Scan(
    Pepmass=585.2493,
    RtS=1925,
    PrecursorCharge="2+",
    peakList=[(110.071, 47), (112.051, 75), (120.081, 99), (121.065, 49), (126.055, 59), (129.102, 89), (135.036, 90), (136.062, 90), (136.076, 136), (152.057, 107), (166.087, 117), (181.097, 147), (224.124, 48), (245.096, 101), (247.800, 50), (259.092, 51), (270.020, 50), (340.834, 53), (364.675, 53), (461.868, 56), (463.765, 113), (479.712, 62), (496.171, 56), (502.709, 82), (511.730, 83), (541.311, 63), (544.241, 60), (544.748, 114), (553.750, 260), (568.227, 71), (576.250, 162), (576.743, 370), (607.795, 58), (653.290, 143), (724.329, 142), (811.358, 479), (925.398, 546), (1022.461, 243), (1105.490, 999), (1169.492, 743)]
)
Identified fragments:
- y1, 166.087
- y5, 653.290
- y6, 724.329
- y7, 811.358
- y8, 925.398
- y9, 1022.461
- y9^2, 511.730
- b2, 245.096
- b9^2, 502.709
- b2-64, 181.097
- precursor-18^2, 576.250
- precursor-17^2, 576.743
- precursor, 1169.492
- imm(F), 120.081
Best hit: M[+15.9949]PNSASRDEF
Match probability: 99%
PTMs: oxidation on M1
Chemical formula: C47H72N14O19S
Share of listed intensity explained: 54%
Bond coverage: 6 of 9
Source protein: Dedicator of cytokinesis protein 11 (DOCK11, Q5JSL3)
Location: 1193-1202
Protein's organism: Homo sapiens
Neutral mass: 1168.484 Da

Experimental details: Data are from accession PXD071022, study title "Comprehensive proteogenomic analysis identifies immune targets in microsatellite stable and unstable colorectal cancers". The sample material stems from Homo sapiens. Sample details: material: primary tumor tissue (sigmoid colon); clinical group: colon adenocarcinoma; extract: HLA class I peptides (W6/32 immunoprecipitation). These peptides were analyzed without prior protease digestion. Spectrometer: Orbitrap Ascend.